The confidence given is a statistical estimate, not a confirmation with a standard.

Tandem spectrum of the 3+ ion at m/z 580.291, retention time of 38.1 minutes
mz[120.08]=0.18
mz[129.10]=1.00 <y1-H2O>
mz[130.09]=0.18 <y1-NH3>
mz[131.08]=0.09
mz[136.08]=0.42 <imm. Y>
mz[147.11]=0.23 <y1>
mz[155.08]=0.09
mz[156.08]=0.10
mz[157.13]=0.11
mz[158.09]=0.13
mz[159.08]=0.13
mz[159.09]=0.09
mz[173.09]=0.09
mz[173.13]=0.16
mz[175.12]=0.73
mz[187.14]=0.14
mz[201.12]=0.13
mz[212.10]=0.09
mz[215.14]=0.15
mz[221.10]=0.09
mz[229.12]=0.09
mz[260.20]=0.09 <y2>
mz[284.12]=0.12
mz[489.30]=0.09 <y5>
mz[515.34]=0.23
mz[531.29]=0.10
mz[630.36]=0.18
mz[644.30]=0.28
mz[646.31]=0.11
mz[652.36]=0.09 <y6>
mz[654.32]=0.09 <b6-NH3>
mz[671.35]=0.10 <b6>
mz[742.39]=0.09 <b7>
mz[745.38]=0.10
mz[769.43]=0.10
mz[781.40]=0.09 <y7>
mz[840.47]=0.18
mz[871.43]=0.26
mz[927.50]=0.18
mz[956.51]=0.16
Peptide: (ac)-SKRAADASEEYSAALK
Match probability: 85%
Not ruled out: none
Elemental formula: C73H119N21O28
Calculated monoisotopic mass: 1737.8533 Da
Backbone bonds with an ion: 7 of 15
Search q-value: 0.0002
Neutral mass: 1737.851 Da

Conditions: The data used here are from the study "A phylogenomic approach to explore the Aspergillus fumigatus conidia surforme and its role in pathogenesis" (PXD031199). Enzyme: trypsin. Data acquired on Q Exactive HF.